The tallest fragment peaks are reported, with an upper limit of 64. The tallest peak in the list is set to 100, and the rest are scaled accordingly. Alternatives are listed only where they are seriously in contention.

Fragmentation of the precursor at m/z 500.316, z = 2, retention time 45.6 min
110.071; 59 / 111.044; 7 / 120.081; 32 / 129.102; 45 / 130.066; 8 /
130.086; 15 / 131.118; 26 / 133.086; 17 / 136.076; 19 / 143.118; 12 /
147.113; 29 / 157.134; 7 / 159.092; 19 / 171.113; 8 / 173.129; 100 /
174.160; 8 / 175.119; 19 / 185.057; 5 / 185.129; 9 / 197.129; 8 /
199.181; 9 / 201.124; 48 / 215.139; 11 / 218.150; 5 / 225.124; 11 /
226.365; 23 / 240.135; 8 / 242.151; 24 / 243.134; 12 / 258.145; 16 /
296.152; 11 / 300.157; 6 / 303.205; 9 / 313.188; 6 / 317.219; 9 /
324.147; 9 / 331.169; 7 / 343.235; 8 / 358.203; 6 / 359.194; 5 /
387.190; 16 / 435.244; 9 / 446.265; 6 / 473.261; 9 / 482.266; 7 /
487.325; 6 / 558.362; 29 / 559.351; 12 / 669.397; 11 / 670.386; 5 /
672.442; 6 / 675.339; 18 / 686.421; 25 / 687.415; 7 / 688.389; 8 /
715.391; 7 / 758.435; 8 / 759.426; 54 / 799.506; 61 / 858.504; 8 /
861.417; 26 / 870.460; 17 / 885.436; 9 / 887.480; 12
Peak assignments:
147.113	y1 +K
303.205	y3 +GV
487.325	y5 +AL
558.362	y6 +A
686.421	y7 +Q
799.506	y8 +L
201.124	b2 +TV
129.102	y1-H2O
130.086	y1-NH3
669.397	y7-NH3
173.129	a2
242.151	int. ALG
313.188	int. LQA
Matches: {"TVLQAALGVK": "confident"}
Backbone bonds with an ion: 6 of 9
Source protein: Alsin (ALS2, Q96Q42)
Residues: 42-51
Observed mass: 998.617 Da

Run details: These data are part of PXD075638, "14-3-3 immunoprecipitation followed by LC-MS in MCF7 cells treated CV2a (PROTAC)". This one is from Homo sapiens. Recorded for this sample: strain: MCF7; material: cells; extract: pan-14-3-3 immunoprecipitation. Proteolysis: trypsin. MS instrument: Orbitrap Exploris 480 | fragmentation: HCD.